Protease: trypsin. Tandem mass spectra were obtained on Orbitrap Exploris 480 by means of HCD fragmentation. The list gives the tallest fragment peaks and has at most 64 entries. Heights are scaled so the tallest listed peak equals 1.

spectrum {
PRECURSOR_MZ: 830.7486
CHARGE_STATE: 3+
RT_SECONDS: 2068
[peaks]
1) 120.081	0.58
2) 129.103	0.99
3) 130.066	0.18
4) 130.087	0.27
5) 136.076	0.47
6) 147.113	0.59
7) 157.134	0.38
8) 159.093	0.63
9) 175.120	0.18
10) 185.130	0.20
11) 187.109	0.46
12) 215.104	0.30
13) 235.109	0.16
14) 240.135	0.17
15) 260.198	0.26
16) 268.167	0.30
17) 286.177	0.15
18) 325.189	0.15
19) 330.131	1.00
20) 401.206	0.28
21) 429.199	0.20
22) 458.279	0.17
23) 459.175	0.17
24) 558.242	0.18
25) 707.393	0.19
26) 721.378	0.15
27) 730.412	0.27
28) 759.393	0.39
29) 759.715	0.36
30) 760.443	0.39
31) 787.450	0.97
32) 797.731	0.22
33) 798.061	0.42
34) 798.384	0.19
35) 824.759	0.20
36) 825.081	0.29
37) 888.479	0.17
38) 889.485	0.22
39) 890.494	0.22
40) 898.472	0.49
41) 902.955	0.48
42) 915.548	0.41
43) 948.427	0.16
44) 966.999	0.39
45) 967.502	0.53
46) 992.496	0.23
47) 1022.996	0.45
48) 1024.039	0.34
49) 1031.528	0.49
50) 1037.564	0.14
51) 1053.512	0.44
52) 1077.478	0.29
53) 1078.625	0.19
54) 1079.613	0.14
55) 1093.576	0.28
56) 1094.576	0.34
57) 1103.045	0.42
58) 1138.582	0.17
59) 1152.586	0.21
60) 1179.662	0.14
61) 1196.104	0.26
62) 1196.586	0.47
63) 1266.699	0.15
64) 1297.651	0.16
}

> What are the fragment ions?
imm F: 120.081
y1-H2O: 129.103
y1-NH3: 130.087
imm Y: 136.076
y1: 147.113
imm W: 159.093
a2: 187.109
b2: 215.104
FS internal: 235.109
y2: 260.198
b3: 330.131
a4: 401.206
b4: 429.199
y8 2+: 458.279
DDVE internal: 459.175
b5: 558.242
y12 2+: 707.393
y7: 787.450
y20 3+: 797.731
y20 3+ M+1: 798.061
parent-H2O 3+: 824.759
parent-NH3 3+: 825.081
y15 2+: 902.955
y8: 915.548
b8: 948.427
y16 2+: 966.999
y16 2+ M+1: 967.502
b18 2+: 1022.996
y17 2+: 1031.528
b9: 1077.478
y9: 1078.625
y19 2+: 1138.582
y10: 1179.662
y20 2+: 1196.104
y11: 1266.699

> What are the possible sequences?
1. VDDVEKFDEFSTYKGGLNWIK 99%